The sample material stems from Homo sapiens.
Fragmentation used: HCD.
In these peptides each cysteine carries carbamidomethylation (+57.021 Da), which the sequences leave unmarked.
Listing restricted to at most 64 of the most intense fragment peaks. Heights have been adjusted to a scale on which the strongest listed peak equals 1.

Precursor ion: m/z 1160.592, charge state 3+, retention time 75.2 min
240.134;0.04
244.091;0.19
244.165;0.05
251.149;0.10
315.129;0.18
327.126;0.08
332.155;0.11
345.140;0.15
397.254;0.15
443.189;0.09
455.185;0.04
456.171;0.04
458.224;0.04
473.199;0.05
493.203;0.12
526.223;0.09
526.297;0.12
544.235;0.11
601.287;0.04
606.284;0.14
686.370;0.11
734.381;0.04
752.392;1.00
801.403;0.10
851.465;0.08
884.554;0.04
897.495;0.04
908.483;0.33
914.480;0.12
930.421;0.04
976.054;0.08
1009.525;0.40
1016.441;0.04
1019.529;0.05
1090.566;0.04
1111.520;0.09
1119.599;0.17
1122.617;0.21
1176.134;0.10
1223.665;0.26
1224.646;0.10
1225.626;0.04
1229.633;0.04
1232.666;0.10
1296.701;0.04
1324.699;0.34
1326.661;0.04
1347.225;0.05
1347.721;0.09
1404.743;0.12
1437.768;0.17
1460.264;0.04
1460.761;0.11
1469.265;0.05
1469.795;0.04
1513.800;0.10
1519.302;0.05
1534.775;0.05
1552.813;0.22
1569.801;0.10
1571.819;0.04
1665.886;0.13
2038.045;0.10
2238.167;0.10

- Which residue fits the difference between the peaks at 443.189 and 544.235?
  gap=101.046; residue=threonine (T); residue mass=101.048

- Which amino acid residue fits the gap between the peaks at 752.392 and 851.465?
  Spacing 99.073 -> valine (V), residue mass 99.068.

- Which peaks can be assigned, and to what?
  {"internal-QD": 244.091, "internal-HI": 251.149, "b_3": 315.129, "internal-DQT-H2O": 327.126, "internal-DQT": 345.140, "y_3": 397.254, "b_4": 443.189, "internal-DTQL": 458.224, "internal-QDQT": 473.199, "internal-PEEH": 493.203, "b_5-H2O": 526.223, "y_4": 526.297, "b_5": 544.235, "internal-PEEHI": 606.284, "y_6-H2O": 734.381, "y_6": 752.392, "y_7": 851.465, "y_16^2": 897.495, "y_8": 908.483, "y_9": 1009.525, "b_9": 1016.441, "y_18^2": 1019.529, "b_10-H2O": 1111.520, "y_20^2": 1119.599, "y_10": 1122.617, "y_21^2": 1176.134, "y_11": 1223.665, "y_22^2": 1232.666, "y_23^2": 1296.701, "y_12": 1324.699, "y_24^2": 1347.225, "y_24^2 isotope": 1347.721, "y_25^2": 1404.743, "y_13": 1437.768, "y_26-NH3^2": 1460.264, "y_26-NH3^2 isotope": 1460.761, "y_27^2": 1519.302, "y_14": 1552.813, "y_15": 1665.886, "y_18": 2038.045, "y_20": 2238.167}

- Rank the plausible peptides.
  - AQDQTQDTQLITVDEKLDITTLTGVPEEHIK - confident

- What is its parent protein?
  NADH dehydrogenase [ubiquinone] iron-sulfur protein 4, mitochondrial (NDUFS4, O43181), residues 43 to 73.

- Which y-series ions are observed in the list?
  y3, y4, y6, y7, y8, y9, y10, y11, y12, y13, y14, y15, y16, y18, y20, y21, y22, y23, y24, y25 and y27.

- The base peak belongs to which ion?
  m/z 752.392 is identified as y_6, representing the last 6 residues (PEEHIK), charge 1+.

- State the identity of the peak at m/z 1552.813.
  The ion y_14 gives the peak at m/z 1552.813; it corresponds to the last 14 residues (DITTLTGVPEEHIK), charge 1+.